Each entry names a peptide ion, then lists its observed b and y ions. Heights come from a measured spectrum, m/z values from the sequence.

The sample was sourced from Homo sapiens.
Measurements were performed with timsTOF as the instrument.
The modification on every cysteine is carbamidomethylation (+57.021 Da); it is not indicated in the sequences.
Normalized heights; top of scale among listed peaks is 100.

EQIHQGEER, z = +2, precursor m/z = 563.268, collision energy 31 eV
-----
1) 258.108 : 100 = b2+
2) 755.343 : 86 = y6+
3) 508.251 : 73 = b4+
4) 636.310 : 62 = b5+
5) 868.427 : 16 = y7+
-----

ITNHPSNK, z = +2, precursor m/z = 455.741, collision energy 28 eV
-----
1) 445.241 : 100 = y4+
2) 797.390 : 86 = y7+
3) 348.188 : 77 = y3+
4) 764.369 : 73 = b7+
5) 582.299 : 62 = y5+
6) 696.342 : 55 = y6+
-----

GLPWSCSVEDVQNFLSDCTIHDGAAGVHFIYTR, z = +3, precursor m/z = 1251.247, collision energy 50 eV
-----
1) 541.277 : 100 = b5+
2) 722.360 : 80 = y13++
3) 1311.132 : 79 = y23++
4) 1067.013 : 68 = y19++
5) 1526.217 : 55 = y27++
6) 1261.598 : 49 = y22++
7) 1197.568 : 48 = y21++
8) 992.531 : 48 = y8+
9) 1368.645 : 48 = y24++
10) 268.166 : 43 = b3+
11) 788.340 : 42 = b7+
12) 701.308 : 41 = b6+
13) 1230.546 : 37 = b11+
14) 1010.471 : 36 = y18++
15) 1527.179 : 34 = b28++
16) 829.426 : 27 = y15++
17) 887.408 : 26 = b8+
18) 454.245 : 25 = b4+
19) 1016.451 : 21 = b9+
20) 439.230 : 17 = y3+
-----

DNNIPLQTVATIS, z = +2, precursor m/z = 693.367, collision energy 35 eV
-----
1) 667.341 : 100 = b6+
2) 929.530 : 94 = y9+
3) 457.204 : 75 = b4+
4) 554.257 : 74 = b5+
5) 230.077 : 72 = b2+
6) 1156.657 : 38 = y11+
7) 995.516 : 10 = b9+
-----

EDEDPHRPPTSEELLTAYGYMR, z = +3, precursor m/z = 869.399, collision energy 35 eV
-----
1) 873.402 : 100 = b15++
2) 245.077 : 45 = b2+
3) 923.926 : 42 = b16++
4) 959.445 : 41 = b17++
5) 864.419 : 38 = y15++
6) 760.318 : 37 = b13++
7) 689.308 : 36 = y5+
8) 431.200 : 35 = y7++
9) 861.392 : 27 = y7+
10) 760.345 : 25 = y6+
11) 879.359 : 24 = b7+
12) 974.476 : 18 = y8+
13) 1059.526 : 14 = y18++
-----

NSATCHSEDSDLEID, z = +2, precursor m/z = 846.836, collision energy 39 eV
-----
1) 247.129 : 100 = y2+
2) 1002.358 : 75 = b9+
3) 374.167 : 53 = b4+
4) 887.331 : 51 = b8+
5) 1204.417 : 50 = b11+
6) 671.257 : 32 = b6+
7) 1446.544 : 30 = b13+
8) 1319.506 : 16 = y11+
9) 1317.501 : 16 = b12+
-----

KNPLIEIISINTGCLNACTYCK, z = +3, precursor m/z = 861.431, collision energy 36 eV
-----
1) 731.285 : 100 = y5+
2) 1461.592 : 88 = y12+
3) 470.207 : 76 = y3+
4) 571.254 : 57 = y4+
5) 926.503 : 52 = b17++
6) 831.358 : 50 = y14++
7) 890.985 : 50 = b16++
8) 566.366 : 32 = b5+
9) 916.365 : 31 = y7+
10) 802.322 : 18 = y6+
11) 1246.501 : 17 = y10+
12) 921.577 : 11 = b8+
13) 808.493 : 7 = b7+
-----

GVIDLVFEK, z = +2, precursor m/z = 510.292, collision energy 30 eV
-----
1) 863.487 : 100 = y7+
2) 423.224 : 89 = y3+
3) 750.403 : 75 = y6+
4) 635.376 : 73 = y5+
5) 498.292 : 58 = b5+
6) 597.361 : 56 = b6+
7) 522.292 : 50 = y4+
8) 873.472 : 41 = b8+
-----

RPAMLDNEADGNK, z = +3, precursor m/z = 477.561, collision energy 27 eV
-----
1) 798.393 : 100 = b7+
2) 747.327 : 95 = y7+
3) 456.239 : 90 = b4+
4) 975.438 : 85 = y9+
5) 318.177 : 84 = y3+
6) 325.198 : 75 = b3+
7) 433.204 : 75 = y4+
8) 684.350 : 75 = b6+
9) 569.323 : 73 = b5+
10) 585.764 : 72 = b11++
11) 862.354 : 58 = y8+
12) 504.241 : 57 = y5+
-----

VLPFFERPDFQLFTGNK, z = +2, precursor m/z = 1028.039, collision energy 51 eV
-----
1) 419.225 : 100 = y4+
2) 954.504 : 91 = y8+
3) 1489.784 : 88 = b12+
4) 733.392 : 72 = b6+
5) 318.177 : 71 = y3+
6) 807.436 : 62 = y7+
7) 1166.584 : 61 = y10+
8) 566.293 : 58 = y5+
9) 310.213 : 57 = b3+
10) 889.493 : 54 = b7+
11) 1101.573 : 50 = b9+
12) 1376.700 : 19 = b11+
13) 679.377 : 11 = y6+
-----

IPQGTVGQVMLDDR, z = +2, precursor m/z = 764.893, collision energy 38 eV
-----
1) 290.146 : 100 = y2+
2) 653.362 : 76 = b7+
3) 497.272 : 53 = b5+
4) 405.173 : 52 = y3+
5) 649.297 : 45 = y5+
6) 1190.583 : 44 = y11+
7) 1032.514 : 40 = y9+
8) 339.203 : 39 = b3+
9) 748.366 : 38 = y6+
10) 876.424 : 33 = y7+
11) 596.340 : 29 = b6+
12) 1011.529 : 29 = b10+
13) 396.224 : 26 = b4+
14) 880.489 : 26 = b9+
15) 933.446 : 24 = y8+
16) 518.257 : 21 = y4+
17) 1133.562 : 11 = y10+
18) 1318.642 : 6 = y12+
-----

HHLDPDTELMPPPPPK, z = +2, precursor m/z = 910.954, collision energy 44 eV
-----
1) 535.324 : 100 = y5+
2) 438.271 : 86 = y4+
3) 275.125 : 65 = b2+
4) 503.236 : 62 = b4+
5) 632.377 : 60 = y6+
-----